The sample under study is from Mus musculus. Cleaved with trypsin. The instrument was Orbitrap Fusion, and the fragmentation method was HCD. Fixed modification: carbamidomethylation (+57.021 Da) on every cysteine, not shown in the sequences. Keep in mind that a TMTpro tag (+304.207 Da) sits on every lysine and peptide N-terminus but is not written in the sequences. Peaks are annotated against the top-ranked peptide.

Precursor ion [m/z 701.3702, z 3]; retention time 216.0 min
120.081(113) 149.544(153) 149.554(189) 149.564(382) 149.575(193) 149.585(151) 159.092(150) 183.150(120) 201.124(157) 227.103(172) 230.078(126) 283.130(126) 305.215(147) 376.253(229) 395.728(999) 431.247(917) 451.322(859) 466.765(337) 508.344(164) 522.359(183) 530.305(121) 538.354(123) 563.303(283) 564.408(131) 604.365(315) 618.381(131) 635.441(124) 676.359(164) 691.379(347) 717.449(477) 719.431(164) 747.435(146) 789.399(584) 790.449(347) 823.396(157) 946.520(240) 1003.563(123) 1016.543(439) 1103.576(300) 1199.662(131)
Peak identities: 790.449 y_6 | 395.728 y_6++ | 1016.543 y_8 | 1103.576 y_9 | 563.303 b_2 | 789.399 b_4 | 305.215 whole tag
Peptide call: EEPEPLSPELEYIPR
Certainty: highly likely, 90%
Mods: only the fixed ones
Molecular formula: C89[13C]7H149N19[15N]2O31
Explained intensity: 29%
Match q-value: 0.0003
Protein's organism: Mus musculus
Neutral mass: 2101.089 Da
Order not fixed by the main ion series: E1-E2, P3-E4, P5-L6, P8-E9, L10-R15